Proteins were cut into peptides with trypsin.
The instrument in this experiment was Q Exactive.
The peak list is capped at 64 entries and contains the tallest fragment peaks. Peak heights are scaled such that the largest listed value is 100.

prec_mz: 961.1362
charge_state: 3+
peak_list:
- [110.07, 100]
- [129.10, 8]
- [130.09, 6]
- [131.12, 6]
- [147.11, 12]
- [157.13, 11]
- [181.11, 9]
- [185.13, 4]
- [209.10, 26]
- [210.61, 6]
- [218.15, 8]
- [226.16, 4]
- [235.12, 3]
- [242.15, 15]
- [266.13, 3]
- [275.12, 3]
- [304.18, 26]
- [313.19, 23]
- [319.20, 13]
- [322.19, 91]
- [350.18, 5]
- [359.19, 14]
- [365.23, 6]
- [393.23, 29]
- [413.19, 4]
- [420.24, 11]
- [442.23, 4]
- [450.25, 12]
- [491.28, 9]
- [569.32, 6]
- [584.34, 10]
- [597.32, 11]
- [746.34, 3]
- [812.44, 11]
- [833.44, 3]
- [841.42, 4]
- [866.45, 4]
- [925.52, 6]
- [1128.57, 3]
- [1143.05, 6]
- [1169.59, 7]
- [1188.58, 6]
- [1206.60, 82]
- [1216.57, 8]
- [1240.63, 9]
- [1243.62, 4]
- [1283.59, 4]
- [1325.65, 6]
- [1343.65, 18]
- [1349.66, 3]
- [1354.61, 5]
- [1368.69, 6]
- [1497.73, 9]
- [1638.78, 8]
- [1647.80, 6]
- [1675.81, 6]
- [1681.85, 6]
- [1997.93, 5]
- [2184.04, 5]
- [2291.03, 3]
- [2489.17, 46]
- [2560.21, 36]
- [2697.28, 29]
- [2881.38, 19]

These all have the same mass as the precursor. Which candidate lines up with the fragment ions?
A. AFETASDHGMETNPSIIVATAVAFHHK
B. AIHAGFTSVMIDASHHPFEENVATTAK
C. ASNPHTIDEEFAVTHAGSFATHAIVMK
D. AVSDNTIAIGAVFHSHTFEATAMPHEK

Answer: B, AIHAGFTSVMIDASHHPFEENVATTAK. Matched b and y ions stand at 1 for A, 23 for B, 2 for C and 1 for D.

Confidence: high, 99%
Fragment assignments: 147.11 (y1); 218.15 (y2); 319.20 (y3); 420.24 (y4); 491.28 (y5); 833.44 (y8); 1206.60 (y11); 1343.65 (y12); 1638.78 (y15); 1997.93 (y18); 2184.04 (y20); 1143.05 (y21²⁺); 1216.57 (y22²⁺); 2489.17 (y23); 2560.21 (y24); 2697.28 (y25); 185.13 (b2); 322.19 (b3); 393.23 (b4); 450.25 (b5); 597.32 (b6); 1243.62 (b12); 1675.81 (b16); 129.10 (y1-H2O); 130.09 (y1-NH3); 1188.58 (y11-H2O); 1325.65 (y12-H2O); 304.18 (b3-H2O); 866.45 (b9-H2O); 157.13 (a2); 365.23 (a4); 569.32 (a6); 1647.80 (a16); 2881.38 (precursor); 181.11 (HA-CO internal); 209.10 (HA internal); 235.12 (HP internal); 266.13 (HAG internal); 275.12 (HH internal); 413.19 (HAGF internal); 110.07 (immonium H)